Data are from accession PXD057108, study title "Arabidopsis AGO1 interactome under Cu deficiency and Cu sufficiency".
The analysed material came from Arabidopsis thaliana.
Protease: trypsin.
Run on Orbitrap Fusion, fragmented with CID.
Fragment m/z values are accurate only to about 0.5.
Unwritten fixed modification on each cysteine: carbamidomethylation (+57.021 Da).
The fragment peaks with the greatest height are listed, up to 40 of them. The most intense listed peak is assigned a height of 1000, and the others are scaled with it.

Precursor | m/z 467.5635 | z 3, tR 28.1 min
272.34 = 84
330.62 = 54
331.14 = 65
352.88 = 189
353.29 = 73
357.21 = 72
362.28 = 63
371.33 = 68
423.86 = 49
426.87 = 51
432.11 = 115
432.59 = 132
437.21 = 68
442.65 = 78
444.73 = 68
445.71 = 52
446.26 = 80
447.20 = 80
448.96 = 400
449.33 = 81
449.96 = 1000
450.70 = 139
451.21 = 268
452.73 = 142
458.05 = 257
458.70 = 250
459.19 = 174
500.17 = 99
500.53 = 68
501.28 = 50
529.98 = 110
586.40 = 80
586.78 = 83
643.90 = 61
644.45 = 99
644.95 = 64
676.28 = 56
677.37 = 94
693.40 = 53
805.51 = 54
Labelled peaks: 272.34 y2, 330.62 y5++, 371.33 b7++, 448.96 y11+++, 451.21 b8++, 500.17 y4, 529.98 y8++, 586.78 y9++, 643.90 y10++
What it could be:
  GGDLRELCNNPR - 0.90
PTMs: only the fixed ones; Molecular formula: C55H93N21O20S; Mass error: +4.3 ppm; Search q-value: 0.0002; Measured neutral mass: 1399.669 Da; Stretches of unproven order: R5-L7, P11-R12